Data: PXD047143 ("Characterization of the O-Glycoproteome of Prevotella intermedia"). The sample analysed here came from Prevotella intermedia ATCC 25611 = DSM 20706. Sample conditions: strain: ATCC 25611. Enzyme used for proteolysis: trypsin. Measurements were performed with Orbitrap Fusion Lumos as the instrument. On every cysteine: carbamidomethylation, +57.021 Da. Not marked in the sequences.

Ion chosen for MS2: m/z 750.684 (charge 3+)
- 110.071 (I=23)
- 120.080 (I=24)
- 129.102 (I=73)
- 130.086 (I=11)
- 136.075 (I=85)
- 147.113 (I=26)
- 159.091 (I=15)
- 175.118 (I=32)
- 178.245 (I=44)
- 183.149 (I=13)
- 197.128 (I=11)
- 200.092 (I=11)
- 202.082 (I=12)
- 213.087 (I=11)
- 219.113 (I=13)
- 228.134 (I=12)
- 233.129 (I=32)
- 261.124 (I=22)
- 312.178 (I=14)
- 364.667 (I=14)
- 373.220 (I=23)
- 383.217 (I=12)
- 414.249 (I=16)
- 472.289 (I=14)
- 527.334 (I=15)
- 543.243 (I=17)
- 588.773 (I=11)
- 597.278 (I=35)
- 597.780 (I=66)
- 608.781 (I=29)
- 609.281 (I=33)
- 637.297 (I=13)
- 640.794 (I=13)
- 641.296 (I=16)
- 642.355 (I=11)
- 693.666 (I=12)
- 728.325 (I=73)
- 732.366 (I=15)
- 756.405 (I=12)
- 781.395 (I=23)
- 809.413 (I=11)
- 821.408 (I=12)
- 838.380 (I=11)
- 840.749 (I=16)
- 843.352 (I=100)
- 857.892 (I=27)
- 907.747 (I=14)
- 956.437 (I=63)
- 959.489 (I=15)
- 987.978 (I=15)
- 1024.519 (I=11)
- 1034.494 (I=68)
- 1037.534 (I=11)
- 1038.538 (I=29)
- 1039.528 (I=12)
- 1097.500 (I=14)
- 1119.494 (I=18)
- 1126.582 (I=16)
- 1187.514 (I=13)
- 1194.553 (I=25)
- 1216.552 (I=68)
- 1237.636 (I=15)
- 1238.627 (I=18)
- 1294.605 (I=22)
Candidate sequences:
#1 KWVIDNYDPYLDGQCAHR (confident, 99%)
PTMs: only the fixed ones
Formula: C100H144N28O30S
Explained intensity: 51%
Order not shown by the fragments: K1-V3, Y7-D8, G13-Q14
Identified fragments:
- 110.071 (I=23) (H immonium)
- 120.080 (I=24) (none)
- 129.102 (I=73) (none)
- 130.086 (I=11) (none)
- 136.075 (I=85) (Y immonium)
- 147.113 (I=26) (none)
- 159.091 (I=15) (W immonium)
- 175.118 (I=32) (y1)
- 178.245 (I=44) (none)
- 183.149 (I=13) (none)
- 197.128 (I=11) (none)
- 200.092 (I=11) (none)
- 202.082 (I=12) (none)
- 213.087 (I=11) (internal DP)
- 219.113 (I=13) (none)
- 228.134 (I=12) (none)
- 233.129 (I=32) (internal PY-28)
- 261.124 (I=22) (internal PY)
- 312.178 (I=14) (y2)
- 364.667 (I=14) (y6^2)
- 373.220 (I=23) (none)
- 383.217 (I=12) (y3)
- 414.249 (I=16) (b3)
- 472.289 (I=14) (none)
- 527.334 (I=15) (b4)
- 543.243 (I=17) (y4)
- 588.773 (I=11) (none)
- 597.278 (I=35) (none)
- 597.780 (I=66) (none)
- 608.781 (I=29) (y10^2)
- 609.281 (I=33) (y10^2+i)
- 637.297 (I=13) (none)
- 640.794 (I=13) (none)
- 641.296 (I=16) (none)
- 642.355 (I=11) (b5)
- 693.666 (I=12) (none)
- 728.325 (I=73) (y6)
- 732.366 (I=15) (none)
- 756.405 (I=12) (b6)
- 781.395 (I=23) (none)
- 809.413 (I=11) (none)
- 821.408 (I=12) (none)
- 838.380 (I=11) (none)
- 840.749 (I=16) (none)
- 843.352 (I=100) (y7)
- 857.892 (I=27) (none)
- 907.747 (I=14) (none)
- 956.437 (I=63) (y8)
- 959.489 (I=15) (none)
- 987.978 (I=15) (none)
- 1024.519 (I=11) (none)
- 1034.494 (I=68) (b8)
- 1037.534 (I=11) (none)
- 1038.538 (I=29) (none)
- 1039.528 (I=12) (none)
- 1097.500 (I=14) (none)
- 1119.494 (I=18) (y9)
- 1126.582 (I=16) (none)
- 1187.514 (I=13) (none)
- 1194.553 (I=25) (none)
- 1216.552 (I=68) (y10)
- 1237.636 (I=15) (none)
- 1238.627 (I=18) (none)
- 1294.605 (I=22) (b10)